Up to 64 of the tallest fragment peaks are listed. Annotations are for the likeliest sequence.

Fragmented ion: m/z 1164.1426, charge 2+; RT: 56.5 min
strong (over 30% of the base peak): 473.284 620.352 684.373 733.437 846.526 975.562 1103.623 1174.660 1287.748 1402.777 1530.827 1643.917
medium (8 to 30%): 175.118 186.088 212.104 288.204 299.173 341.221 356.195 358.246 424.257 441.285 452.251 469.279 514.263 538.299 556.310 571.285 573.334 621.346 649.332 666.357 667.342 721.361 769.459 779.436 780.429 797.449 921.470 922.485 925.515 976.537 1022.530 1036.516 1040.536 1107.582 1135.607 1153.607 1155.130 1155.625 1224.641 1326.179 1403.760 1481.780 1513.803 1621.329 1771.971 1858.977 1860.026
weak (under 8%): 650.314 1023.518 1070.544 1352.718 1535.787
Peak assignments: 175.12 is y1; 288.20 is y2; 473.28 is y4; 620.35 is y5; 733.44 is y6; 846.53 is y7; 975.56 is y8; 1103.62 is y9; 1174.66 is y10; 1287.75 is y11; 1402.78 is y12; 1530.83 is y13; 1643.92 is y14; 1771.97 is y15; 1858.98 is y16; 1022.53 is y18++; 1107.58 is y20++; 341.22 is b4; 469.28 is b5; 556.31 is b6; 684.37 is b7; 797.45 is b8; 925.52 is b9; 1040.54 is b10; 1153.61 is b11; 1224.64 is b12; 1352.72 is b13; 1481.78 is b14; 1513.80 is y13-NH3; 452.25 is b5-NH3; 538.30 is b6-H2O; 666.36 is b7-H2O; 667.34 is b7-NH3; 779.44 is b8-H2O; 780.43 is b8-NH3; 1023.52 is b10-NH3; 1135.61 is b11-H2O; 441.29 is a5; 769.46 is a8; 1155.13 is precursor-H2O++; 1155.63 is precursor-NH3++; 186.09 is int(GQ); 299.17 is int(LGQ); 356.20 is int(GLGQ)
Interpretation: LGLGQSQIQDLAQEIIFGQLR (near certain)
Modified residues: none; From protein: Band 7 protein (Celly_1033, F0REQ7)

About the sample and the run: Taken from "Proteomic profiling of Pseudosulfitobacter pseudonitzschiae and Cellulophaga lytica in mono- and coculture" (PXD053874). The study's record names Cellulophaga lytica and Pseudosulfitobacter pseudonitzschiae. Conditions of this sample: material: cells from agar colonies; medium: RMAR agar (1.2% agar). The proteins had been digested by trypsin. Acquired on Orbitrap Exploris 480 with HCD.